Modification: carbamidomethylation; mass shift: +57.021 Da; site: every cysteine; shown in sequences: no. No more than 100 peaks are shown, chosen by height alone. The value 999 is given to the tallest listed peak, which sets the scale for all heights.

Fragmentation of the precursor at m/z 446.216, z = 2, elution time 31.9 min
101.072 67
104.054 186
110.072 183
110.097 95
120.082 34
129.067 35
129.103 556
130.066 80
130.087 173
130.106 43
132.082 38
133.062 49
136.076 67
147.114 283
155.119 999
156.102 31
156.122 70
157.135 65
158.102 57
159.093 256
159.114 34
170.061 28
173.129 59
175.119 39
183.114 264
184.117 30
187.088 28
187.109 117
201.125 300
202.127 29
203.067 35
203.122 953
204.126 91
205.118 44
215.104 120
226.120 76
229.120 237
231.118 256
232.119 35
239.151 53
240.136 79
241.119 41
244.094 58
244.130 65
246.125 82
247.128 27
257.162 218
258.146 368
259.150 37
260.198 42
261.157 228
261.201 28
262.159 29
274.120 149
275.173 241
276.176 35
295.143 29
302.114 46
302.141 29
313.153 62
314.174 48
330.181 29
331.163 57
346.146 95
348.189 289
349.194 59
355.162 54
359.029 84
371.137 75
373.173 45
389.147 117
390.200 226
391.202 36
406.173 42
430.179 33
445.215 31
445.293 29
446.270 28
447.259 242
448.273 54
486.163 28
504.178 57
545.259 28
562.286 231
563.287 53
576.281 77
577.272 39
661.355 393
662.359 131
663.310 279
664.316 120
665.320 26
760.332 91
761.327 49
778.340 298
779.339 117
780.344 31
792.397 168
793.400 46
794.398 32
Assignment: LDSWDQK [99%]
Modifications: none
Elemental formula: C39H58N10O14
Theoretical neutral mass: 890.4134 Da
Matched intensity: 37%
Bond coverage: 6 of 6
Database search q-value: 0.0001
From protein: Acetyl-CoA hydrolase (ACH1, P83773)
Residues: 517-523
Taxon: Candida albicans
Neutral mass: 890.417 Da
Order not shown by the fragments: none
Matched peaks: 147.11: y1, 275.17: y2, 390.20: y3, 576.28: y4, 663.31: y5, 778.34: y6, 229.12: b2, 129.10: y1-H2O, 130.09: y1-NH3, 257.16: y2-H2O, 258.15: y2-NH3, 373.17: y3-NH3, 760.33: y6-H2O, 201.13: a2, 371.14: int. DSW-H2O, 389.15: int. DSW, 504.18: int. DSWD, 101.07: imm. Q, 159.09: imm. W, 130.11: y1-H2O 13C, 202.13: a2 13C, 259.15: y2-NH3 13C, 276.18: y2 13C, 391.20: y3 13C, 664.32: y5 13C, 665.32: y5 13C2, 779.34: y6 13C, 780.34: y6 13C2

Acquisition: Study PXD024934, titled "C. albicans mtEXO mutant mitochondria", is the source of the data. The material is from Candida albicans. The sample: material: isolated mitochondria; extract: FASP trypsin digest. Protein digestion was performed with trypsin. Mass spectrometer LTQ Orbitrap Elite, fragmentation HCD.